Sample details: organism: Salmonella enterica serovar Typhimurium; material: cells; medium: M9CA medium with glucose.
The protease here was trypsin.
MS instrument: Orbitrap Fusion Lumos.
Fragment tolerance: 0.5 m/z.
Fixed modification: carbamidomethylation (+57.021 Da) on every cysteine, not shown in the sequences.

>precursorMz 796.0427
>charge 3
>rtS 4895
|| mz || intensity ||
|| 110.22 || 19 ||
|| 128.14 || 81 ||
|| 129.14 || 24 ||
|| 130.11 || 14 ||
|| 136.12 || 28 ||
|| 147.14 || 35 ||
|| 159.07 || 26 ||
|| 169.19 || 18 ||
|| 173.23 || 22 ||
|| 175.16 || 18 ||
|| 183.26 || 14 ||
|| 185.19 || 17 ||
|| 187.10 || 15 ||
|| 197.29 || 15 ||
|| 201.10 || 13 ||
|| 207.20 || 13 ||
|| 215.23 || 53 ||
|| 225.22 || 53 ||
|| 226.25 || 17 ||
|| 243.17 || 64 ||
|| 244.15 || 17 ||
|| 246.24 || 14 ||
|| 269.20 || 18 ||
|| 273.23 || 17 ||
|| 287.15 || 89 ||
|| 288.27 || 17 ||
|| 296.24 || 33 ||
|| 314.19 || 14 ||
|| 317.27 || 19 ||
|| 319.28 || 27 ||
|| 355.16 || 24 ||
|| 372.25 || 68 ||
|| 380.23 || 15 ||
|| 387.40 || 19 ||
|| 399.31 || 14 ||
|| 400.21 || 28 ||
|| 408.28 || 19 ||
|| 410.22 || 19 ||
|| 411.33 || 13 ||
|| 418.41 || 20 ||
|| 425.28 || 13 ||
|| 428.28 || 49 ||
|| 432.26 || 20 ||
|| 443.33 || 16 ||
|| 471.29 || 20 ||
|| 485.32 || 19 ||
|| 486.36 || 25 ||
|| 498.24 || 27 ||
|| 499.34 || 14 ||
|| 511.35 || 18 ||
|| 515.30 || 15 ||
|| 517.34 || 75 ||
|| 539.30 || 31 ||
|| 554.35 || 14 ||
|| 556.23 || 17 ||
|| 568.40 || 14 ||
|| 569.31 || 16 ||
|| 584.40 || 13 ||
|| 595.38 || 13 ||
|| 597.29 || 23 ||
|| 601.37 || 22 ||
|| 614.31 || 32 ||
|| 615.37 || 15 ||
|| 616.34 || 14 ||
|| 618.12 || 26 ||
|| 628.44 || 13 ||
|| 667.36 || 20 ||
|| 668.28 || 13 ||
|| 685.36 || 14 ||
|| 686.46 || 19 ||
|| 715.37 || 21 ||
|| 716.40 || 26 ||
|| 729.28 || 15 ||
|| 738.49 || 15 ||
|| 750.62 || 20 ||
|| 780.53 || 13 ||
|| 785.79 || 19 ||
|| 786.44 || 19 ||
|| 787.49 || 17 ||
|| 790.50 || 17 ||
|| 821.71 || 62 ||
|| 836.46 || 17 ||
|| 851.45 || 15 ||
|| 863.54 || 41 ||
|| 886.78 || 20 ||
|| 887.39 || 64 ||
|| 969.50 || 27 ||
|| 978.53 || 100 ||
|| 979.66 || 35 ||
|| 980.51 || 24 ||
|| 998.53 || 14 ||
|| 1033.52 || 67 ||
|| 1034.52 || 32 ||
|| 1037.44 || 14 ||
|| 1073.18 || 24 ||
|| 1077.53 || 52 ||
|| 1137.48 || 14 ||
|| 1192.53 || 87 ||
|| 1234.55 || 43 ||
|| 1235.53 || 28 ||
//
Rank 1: (ac)-LSANWMAAAGHPGEDAGLYDAVK (favoured)
Neutral mass: 2385.106 Da
What each peak is:
m/z 147.14: y1 +K
m/z 246.24: y2 +V
m/z 317.27: y3 +A
m/z 432.26: y4 +D
m/z 595.38: y5 +Y
m/z 836.46: y8 +AGL
m/z 1137.48: y11 +GED
m/z 569.31: y11++
m/z 1234.55: y12 +P
m/z 618.12: y12++
m/z 686.46: y13++ +H
m/z 750.62: y15++ +AG
m/z 821.71: y17++ +AA
m/z 243.17: b2 +(ac)-LS
m/z 314.19: b3 +A
m/z 428.28: b4 +N
m/z 614.31: b5 +W
m/z 410.22: b4-H2O
m/z 597.29: b5-NH3
m/z 128.14: a1
m/z 215.23: a2
m/z 887.39: b8 or y18++
m/z 110.22: immonium H
m/z 136.12: immonium Y
m/z 159.07: immonium W
m/z 615.37: b5 M+1
m/z 1235.53: y12 M+1